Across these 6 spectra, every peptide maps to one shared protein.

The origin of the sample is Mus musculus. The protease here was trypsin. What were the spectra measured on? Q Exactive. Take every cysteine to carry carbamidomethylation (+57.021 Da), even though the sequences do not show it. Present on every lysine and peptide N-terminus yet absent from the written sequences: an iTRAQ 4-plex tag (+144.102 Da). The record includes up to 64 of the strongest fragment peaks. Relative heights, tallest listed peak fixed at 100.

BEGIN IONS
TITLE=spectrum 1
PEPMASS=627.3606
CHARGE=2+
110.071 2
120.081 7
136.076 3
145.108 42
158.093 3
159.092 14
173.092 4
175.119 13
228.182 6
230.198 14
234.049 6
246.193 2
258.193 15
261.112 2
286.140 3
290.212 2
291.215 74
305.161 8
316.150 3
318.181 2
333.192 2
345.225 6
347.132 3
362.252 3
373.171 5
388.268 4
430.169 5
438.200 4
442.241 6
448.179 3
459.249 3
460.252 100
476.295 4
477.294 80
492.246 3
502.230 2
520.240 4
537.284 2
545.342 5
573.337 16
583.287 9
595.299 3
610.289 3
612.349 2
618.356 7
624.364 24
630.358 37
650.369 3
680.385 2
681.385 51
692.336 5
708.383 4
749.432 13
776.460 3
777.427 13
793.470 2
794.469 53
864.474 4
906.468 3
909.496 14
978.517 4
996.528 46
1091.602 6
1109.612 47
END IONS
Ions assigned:
* 291.215 = y1
* 477.294 = y2
* 624.364 = y3
* 681.385 = y4
* 794.469 = y5
* 909.496 = y6
* 996.528 = y7
* 258.193 = b1
* 345.225 = b2
* 460.252 = b3
* 573.337 = b4
* 630.358 = b5
* 777.427 = b6
* 978.517 = y7-H2O
* 442.241 = b3-H2O
* 612.349 = b5-H2O
* 230.198 = a1
* 545.342 = a4
* 749.432 = a6
* 618.356 = precursor-H2O²⁺
* 286.140 = internal DLG
* 316.150 = internal SDL
* 318.181 = internal LGF
* 373.171 = internal SDLG
* 120.081 = imm F
* 159.092 = imm W
* 145.108 = tag ion
Plausible peptides:
* LSDLGFWK | 99%

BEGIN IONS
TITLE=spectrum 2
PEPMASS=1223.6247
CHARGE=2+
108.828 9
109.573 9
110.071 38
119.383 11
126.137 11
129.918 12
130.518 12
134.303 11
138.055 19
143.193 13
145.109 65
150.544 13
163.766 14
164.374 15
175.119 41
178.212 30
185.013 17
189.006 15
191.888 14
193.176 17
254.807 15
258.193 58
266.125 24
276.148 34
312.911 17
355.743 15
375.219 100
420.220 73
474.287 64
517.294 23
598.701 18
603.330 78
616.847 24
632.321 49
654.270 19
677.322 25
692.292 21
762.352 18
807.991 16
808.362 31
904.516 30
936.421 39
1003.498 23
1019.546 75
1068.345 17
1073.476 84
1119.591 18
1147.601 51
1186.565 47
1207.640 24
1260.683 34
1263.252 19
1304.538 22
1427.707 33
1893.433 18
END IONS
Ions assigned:
* 175.119 = y1
* 420.220 = y4
* 677.322 = y6
* 808.362 = y7
* 936.421 = y8
* 1073.476 = y9
* 1186.565 = y10
* 1427.707 = y12
* 258.193 = b1
* 517.294 = b3
* 632.321 = b4
* 904.516 = b5
* 1019.546 = b6
* 1147.601 = b7
* 1260.683 = b8
* 266.125 = internal HQ
* 110.071 = imm H
* 145.109 = tag ion
Plausible peptides:
* IMQDKDQLIHQMQEGTSR | 99%

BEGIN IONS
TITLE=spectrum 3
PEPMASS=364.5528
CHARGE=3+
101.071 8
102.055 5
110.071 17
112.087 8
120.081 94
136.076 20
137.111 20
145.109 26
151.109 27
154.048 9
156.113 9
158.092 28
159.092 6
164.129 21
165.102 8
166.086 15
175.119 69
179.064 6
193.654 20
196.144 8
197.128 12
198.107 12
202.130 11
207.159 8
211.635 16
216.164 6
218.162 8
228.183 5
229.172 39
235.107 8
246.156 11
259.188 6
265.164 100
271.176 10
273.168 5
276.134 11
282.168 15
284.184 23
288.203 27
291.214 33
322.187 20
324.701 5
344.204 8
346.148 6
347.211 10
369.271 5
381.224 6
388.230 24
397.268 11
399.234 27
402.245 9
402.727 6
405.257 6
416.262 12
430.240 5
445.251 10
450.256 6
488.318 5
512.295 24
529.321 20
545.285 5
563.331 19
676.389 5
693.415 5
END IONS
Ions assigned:
* 175.119 = y1
* 288.203 = y2
* 416.262 = y3
* 563.331 = y4
* 282.168 = y4²⁺
* 151.109 = b1²⁺
* 529.321 = b3
* 265.164 = b3²⁺
* 676.389 = b4
* 402.727 = b5²⁺
* 158.092 = y1-NH3
* 271.176 = y2-NH3
* 399.234 = y3-NH3
* 397.268 = b2-NH3
* 512.295 = b3-NH3
* 276.134 = internal FQ
* 101.071 = imm Q
* 112.087 = imm R-NH3
* 120.081 = imm F
* 145.109 = tag ion
Plausible peptides:
* RIDFQIR | 99%

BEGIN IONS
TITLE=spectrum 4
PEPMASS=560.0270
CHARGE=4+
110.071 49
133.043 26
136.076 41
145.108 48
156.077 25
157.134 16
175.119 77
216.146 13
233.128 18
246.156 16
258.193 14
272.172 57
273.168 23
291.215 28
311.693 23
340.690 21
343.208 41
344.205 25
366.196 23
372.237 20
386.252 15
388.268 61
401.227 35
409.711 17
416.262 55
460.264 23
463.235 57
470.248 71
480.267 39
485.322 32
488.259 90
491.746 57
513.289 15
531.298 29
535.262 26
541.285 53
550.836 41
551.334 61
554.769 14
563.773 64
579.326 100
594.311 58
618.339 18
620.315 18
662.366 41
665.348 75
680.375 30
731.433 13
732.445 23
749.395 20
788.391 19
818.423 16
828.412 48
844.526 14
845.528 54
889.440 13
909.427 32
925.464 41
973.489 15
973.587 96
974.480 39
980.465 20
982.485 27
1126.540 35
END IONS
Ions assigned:
* 175.119 = y1
* 272.172 = y2
* 343.208 = y3
* 480.267 = y4
* 594.311 = y5
* 665.348 = y6
* 828.412 = y7
* 925.464 = y8
* 463.235 = y8²⁺
* 982.485 = y9
* 491.746 = y9²⁺
* 535.262 = y10²⁺
* 1126.540 = y11
* 563.773 = y11²⁺
* 620.315 = y12²⁺
* 258.193 = b1
* 416.262 = b3
* 579.326 = b4
* 680.375 = b5
* 554.769 = y11-H2O²⁺
* 662.366 = b5-H2O
* 909.427 = b7-H2O
* 980.465 = b8-H2O
* 388.268 = a3
* 551.334 = a4
* 110.071 = imm H
* 133.043 = imm C(cam)
* 136.076 = imm Y
* 145.108 = tag ion
Plausible peptides:
* LTGYTCSAIGSGPYANHAPR | 99%

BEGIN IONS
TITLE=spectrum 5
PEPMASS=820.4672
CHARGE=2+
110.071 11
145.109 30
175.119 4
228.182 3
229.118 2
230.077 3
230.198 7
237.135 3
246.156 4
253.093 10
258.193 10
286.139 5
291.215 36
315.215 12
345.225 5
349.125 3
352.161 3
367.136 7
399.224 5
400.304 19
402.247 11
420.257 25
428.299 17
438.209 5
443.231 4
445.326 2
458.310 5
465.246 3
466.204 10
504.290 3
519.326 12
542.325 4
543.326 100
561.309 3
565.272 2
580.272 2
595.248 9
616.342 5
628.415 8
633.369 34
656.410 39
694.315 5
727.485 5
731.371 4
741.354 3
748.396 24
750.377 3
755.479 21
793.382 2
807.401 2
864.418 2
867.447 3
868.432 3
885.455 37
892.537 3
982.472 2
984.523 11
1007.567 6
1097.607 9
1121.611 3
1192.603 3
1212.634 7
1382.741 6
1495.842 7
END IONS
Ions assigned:
* 291.215 = y1
* 420.257 = y2
* 519.326 = y3
* 633.369 = y4
* 748.396 = y5
* 885.455 = y6
* 443.231 = y6²⁺
* 984.523 = y7
* 1097.607 = y8
* 1212.634 = y9
* 1382.741 = y11
* 258.193 = b1
* 315.215 = b2
* 428.299 = b3
* 543.326 = b4
* 656.410 = b5
* 755.479 = b6
* 892.537 = b7
* 1007.567 = b8
* 504.290 = b8²⁺
* 1121.611 = b9
* 561.309 = b9²⁺
* 402.247 = y2-H2O
* 616.342 = y4-NH3
* 731.371 = y5-NH3
* 867.447 = y6-H2O
* 868.432 = y6-NH3
* 230.198 = a1
* 400.304 = a3
* 628.415 = a5
* 727.485 = a6
* 229.118 = internal ID
* 230.077 = internal DN
* 237.135 = internal VH
* 253.093 = internal HD
* 286.139 = internal GID
* 352.161 = internal VHD
* 367.136 = internal HDN
* 399.224 = internal GIDL
* 465.246 = internal DLVH
* 466.204 = internal VHDN
* 110.071 = imm H
* 145.109 = tag ion
Plausible peptides:
* IGIDLVHDNVEK | 99%

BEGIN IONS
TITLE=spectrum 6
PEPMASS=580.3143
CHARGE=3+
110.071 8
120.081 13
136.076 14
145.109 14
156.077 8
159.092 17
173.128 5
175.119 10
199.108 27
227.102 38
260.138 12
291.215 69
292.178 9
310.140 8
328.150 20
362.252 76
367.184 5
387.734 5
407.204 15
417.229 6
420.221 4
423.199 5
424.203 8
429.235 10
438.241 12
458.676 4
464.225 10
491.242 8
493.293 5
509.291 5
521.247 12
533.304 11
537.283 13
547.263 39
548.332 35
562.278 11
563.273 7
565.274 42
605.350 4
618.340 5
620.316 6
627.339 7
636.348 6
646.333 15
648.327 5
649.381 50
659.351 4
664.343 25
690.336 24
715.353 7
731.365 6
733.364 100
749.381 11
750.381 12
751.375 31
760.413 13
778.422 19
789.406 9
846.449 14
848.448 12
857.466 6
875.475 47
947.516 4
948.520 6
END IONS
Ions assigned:
* 291.215 = y1
* 362.252 = y2
* 548.332 = y3
* 649.381 = y4
* 778.422 = y5
* 875.475 = y6
* 438.241 = y6²⁺
* 292.178 = b1
* 407.204 = b2
* 464.225 = b3
* 565.274 = b4
* 664.343 = b5
* 751.375 = b6
* 760.413 = y5-H2O
* 857.466 = y6-H2O
* 429.235 = y6-H2O²⁺
* 547.263 = b4-H2O
* 646.333 = b5-H2O
* 733.364 = b6-H2O
* 846.449 = b7-H2O
* 537.283 = a4
* 636.348 = a5
* 199.108 = internal PE-CO
* 227.102 = internal PE
* 310.140 = internal PET-H2O
* 328.150 = internal PET
* 120.081 = imm F
* 159.092 = imm W
* 145.109 = tag ion
Plausible peptides:
* FDGTVSIPETWAK | 99%

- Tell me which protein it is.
  Tektin-5 (Tekt5, G5E8A8).

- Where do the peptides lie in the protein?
  IMQDKDQLIHQMQEGTSR (123-140), LSDLGFWK (146-153), IGIDLVHDNVEK (202-213), RIDFQIR (235-241), FDGTVSIPETWAK (286-298), LTGYTCSAIGSGPYANHAPR (482-501).

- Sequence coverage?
  78 of the 557 residues, or 14%.